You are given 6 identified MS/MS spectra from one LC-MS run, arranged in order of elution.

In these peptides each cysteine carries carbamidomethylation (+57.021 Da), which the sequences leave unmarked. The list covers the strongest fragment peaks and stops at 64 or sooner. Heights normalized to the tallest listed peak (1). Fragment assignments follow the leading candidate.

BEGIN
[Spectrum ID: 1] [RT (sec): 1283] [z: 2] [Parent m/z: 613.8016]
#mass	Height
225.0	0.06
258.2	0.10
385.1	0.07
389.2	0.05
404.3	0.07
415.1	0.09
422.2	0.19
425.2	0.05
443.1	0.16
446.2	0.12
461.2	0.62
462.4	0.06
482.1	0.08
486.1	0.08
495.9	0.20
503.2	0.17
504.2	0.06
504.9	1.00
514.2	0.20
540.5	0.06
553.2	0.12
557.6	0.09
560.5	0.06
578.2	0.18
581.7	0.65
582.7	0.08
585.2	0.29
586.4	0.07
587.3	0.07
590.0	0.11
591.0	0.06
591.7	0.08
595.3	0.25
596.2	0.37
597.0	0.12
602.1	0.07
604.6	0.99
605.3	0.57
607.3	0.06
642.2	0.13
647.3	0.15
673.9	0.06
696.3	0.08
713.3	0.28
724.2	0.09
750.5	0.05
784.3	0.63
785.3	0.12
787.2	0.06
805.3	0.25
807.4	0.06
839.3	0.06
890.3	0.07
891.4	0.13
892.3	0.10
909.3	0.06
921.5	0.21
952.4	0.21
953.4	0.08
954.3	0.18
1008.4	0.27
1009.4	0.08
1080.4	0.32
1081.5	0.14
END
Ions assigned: [(422.2, "y3"), (585.2, "y4"), (713.3, "y5"), (784.3, "y6"), (921.5, "y7"), (461.2, "y7(2+)"), (1008.4, "y8"), (504.9, "y8(2+)"), (578.2, "y9(2+)"), (443.1, "b4"), (514.2, "b5"), (642.2, "b6"), (805.3, "b7"), (952.4, "b8"), (1080.4, "b9"), (404.3, "y3-18"), (696.3, "y5-17"), (495.9, "y8-18(2+)"), (425.2, "b4-18"), (787.2, "b7-18"), (415.1, "a4"), (486.1, "a5"), (604.6, "parent-18(2+)"), (586.4, "y4 isotope"), (785.3, "y6 isotope"), (953.4, "b8 isotope"), (1009.4, "y8 isotope"), (1081.5, "b9 isotope")]
Suggested sequence: AFSHAQYFQK (99%)
Calculated mass: 1225.5880 Da
Intensity explained: 60%
Bonds covered: 9 of 9
Measured neutral mass: 1225.589 Da

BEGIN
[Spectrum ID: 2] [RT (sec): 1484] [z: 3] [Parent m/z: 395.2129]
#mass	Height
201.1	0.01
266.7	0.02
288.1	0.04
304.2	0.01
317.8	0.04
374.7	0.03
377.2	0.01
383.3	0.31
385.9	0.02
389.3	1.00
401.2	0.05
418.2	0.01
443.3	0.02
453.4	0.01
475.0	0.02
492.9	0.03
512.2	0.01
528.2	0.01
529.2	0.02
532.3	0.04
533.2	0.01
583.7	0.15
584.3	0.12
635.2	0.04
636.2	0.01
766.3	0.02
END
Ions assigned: [(288.1, "y2"), (401.2, "y3"), (532.3, "y4"), (374.7, "y6(2+)"), (492.9, "y8(2+)"), (635.2, "b6-17"), (317.8, "b6-18(2+)"), (383.3, "y3-18 or b7-18(2+)"), (389.3, "parent-18(3+)"), (533.2, "y4 isotope"), (636.2, "b6-17 isotope")]
Suggested sequence: QAVHSEMLLR (99%)
Calculated mass: 1182.6179 Da
Intensity explained: 78%
Bonds covered: 5 of 9
Measured neutral mass: 1182.617 Da

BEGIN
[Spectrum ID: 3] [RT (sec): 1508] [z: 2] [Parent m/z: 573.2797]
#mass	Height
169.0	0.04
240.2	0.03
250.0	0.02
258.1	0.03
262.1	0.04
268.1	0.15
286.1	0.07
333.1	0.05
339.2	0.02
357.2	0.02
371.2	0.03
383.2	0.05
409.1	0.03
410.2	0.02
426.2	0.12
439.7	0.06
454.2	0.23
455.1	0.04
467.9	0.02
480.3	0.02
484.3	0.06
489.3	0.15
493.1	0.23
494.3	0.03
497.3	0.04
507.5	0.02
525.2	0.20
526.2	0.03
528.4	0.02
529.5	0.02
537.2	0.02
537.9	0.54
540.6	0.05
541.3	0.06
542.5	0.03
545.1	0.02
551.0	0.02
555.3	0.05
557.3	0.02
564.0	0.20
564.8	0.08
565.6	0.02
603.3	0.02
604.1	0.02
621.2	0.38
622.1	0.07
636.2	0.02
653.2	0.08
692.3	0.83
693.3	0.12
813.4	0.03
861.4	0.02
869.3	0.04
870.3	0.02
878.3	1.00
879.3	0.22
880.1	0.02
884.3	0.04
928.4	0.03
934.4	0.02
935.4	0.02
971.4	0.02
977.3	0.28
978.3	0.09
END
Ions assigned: [(262.1, "y2"), (333.1, "y3"), (493.1, "y4"), (621.2, "y5"), (692.3, "y6"), (878.3, "y7"), (439.7, "y7(2+)"), (977.3, "y8"), (489.3, "y8(2+)"), (537.9, "y9(2+)"), (169.0, "b2"), (268.1, "b3"), (454.2, "b4"), (525.2, "b5"), (653.2, "b6"), (813.4, "b7"), (884.3, "b8"), (971.4, "b9"), (604.1, "y5-17"), (250.0, "b3-18"), (636.2, "b6-17"), (240.2, "a3"), (426.2, "a4"), (564.0, "parent-18(2+)"), (455.1, "b4 isotope"), (494.3, "y4 isotope"), (526.2, "b5 isotope"), (622.1, "y5 isotope"), (693.3, "y6 isotope"), (879.3, "y7 isotope"), (978.3, "y8 isotope")]
Suggested sequence: APVWAQCASR (99%)
Calculated mass: 1144.5448 Da
Intensity explained: 84%
Bonds covered: 9 of 9
Measured neutral mass: 1144.545 Da

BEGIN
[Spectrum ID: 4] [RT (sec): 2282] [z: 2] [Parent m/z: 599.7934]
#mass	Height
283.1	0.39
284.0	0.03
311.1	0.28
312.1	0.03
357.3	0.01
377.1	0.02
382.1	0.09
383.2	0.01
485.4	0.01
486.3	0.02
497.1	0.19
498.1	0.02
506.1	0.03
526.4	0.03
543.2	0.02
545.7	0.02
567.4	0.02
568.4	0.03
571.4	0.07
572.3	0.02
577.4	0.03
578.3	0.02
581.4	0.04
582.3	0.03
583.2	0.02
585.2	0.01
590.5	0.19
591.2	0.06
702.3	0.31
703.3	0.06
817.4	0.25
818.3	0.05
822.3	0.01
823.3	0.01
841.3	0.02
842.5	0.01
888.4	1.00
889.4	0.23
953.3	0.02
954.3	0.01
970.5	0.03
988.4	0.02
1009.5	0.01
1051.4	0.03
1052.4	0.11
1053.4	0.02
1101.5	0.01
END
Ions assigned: [(377.1, "y3"), (506.1, "y4"), (702.3, "y6"), (817.4, "y7"), (888.4, "y8"), (1051.4, "y9"), (526.4, "y9(2+)"), (311.1, "b2"), (382.1, "b3"), (497.1, "b4"), (822.3, "b7"), (953.3, "b8"), (1052.4, "b9"), (283.1, "a2"), (590.5, "parent-18(2+)"), (383.2, "b3 isotope"), (498.1, "b4 isotope"), (703.3, "y6 isotope"), (818.3, "y7 isotope"), (889.4, "y8 isotope"), (954.3, "b8 isotope"), (1053.4, "b9 isotope")]
Suggested sequence: FYADPVEMVK (99%)
Calculated mass: 1197.5740 Da
Intensity explained: 85%
Bonds covered: 8 of 9
Measured neutral mass: 1197.572 Da

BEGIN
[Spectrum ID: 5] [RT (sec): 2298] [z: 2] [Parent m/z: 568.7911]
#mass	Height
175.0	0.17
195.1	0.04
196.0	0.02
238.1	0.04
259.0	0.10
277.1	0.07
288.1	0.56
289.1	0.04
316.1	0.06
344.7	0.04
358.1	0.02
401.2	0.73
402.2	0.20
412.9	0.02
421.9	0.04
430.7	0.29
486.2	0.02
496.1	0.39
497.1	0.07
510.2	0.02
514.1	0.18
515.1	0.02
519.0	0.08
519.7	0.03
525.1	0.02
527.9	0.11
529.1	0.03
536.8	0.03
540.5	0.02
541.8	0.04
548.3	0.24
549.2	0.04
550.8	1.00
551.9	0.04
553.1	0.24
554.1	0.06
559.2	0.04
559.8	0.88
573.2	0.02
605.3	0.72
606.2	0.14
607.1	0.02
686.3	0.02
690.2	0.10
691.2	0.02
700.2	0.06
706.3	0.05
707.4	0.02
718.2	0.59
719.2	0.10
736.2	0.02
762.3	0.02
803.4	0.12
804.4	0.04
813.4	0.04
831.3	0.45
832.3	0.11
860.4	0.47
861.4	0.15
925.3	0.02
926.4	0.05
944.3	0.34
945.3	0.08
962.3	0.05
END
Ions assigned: [(175.0, "y1"), (288.1, "y2"), (401.2, "y3"), (548.3, "y4"), (605.3, "y5"), (706.3, "y6"), (803.4, "y7"), (860.4, "y8"), (430.7, "y8(2+)"), (277.1, "b2"), (736.2, "b7"), (962.3, "b9"), (259.0, "b2-18"), (316.1, "b3-18"), (514.1, "b5-18"), (718.2, "b7-18"), (831.3, "b8-18"), (944.3, "b9-18"), (559.8, "parent-18(2+)"), (402.2, "y3 isotope"), (549.2, "y4 isotope"), (606.2, "y5 isotope"), (707.4, "y6 isotope"), (719.2, "b7-18 isotope"), (804.4, "y7 isotope"), (832.3, "b8-18 isotope"), (861.4, "y8 isotope"), (945.3, "b9-18 isotope")]
Suggested sequence: EM[Oxidation]GPTGFLLR (99%)
Calculated mass: 1135.5696 Da
Intensity explained: 71%
Bonds covered: 8 of 9
Measured neutral mass: 1135.568 Da

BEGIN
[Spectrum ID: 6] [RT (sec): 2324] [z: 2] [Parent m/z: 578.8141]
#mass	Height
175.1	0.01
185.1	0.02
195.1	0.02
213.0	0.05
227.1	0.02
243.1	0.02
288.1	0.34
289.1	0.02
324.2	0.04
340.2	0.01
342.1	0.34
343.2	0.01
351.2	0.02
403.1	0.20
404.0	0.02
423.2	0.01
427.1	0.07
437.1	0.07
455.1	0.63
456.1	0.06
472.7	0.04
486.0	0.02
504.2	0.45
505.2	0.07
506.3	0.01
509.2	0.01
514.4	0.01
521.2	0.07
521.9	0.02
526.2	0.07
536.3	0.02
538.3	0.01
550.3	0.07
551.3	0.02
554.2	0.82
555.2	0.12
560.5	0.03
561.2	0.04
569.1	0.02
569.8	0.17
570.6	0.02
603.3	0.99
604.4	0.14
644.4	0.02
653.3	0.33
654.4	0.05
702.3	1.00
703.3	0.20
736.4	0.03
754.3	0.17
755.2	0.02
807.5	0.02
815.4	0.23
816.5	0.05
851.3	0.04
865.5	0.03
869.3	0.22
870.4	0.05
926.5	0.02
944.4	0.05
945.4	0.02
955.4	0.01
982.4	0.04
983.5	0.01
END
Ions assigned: [(175.1, "y1"), (288.1, "y2"), (403.1, "y3"), (504.2, "y4"), (603.3, "y5"), (702.3, "y6"), (815.4, "y7"), (944.4, "y8"), (472.7, "y8(2+)"), (521.2, "y9(2+)"), (213.0, "b2"), (342.1, "b3"), (455.1, "b4"), (554.2, "b5"), (653.3, "b6"), (754.3, "b7"), (869.3, "b8"), (982.4, "b9"), (926.5, "y8-18"), (195.1, "b2-18"), (324.2, "b3-18"), (437.1, "b4-18"), (736.4, "b7-18"), (851.3, "b8-18"), (427.1, "a4"), (526.2, "a5"), (569.8, "parent-18(2+)"), (404.0, "y3 isotope"), (456.1, "b4 isotope"), (505.2, "y4 isotope"), (555.2, "b5 isotope"), (604.4, "y5 isotope"), (654.4, "b6 isotope"), (703.3, "y6 isotope"), (755.2, "b7 isotope"), (816.5, "y7 isotope"), (870.4, "b8 isotope"), (945.4, "y8 isotope"), (983.5, "b9 isotope")]
Suggested sequence: DPELVVTDLR (99%)
Calculated mass: 1155.6136 Da
Intensity explained: 93%
Bonds covered: 9 of 9
Measured neutral mass: 1155.614 Da

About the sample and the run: Sample details: run type: standard; material: synthetic tryptic peptide pool. Acquisition details: instrument Orbitrap Fusion ETD, fragmentation CID. MS2 resolution: low (0.5 m/z tolerance). These are synthetic peptides, not a digest.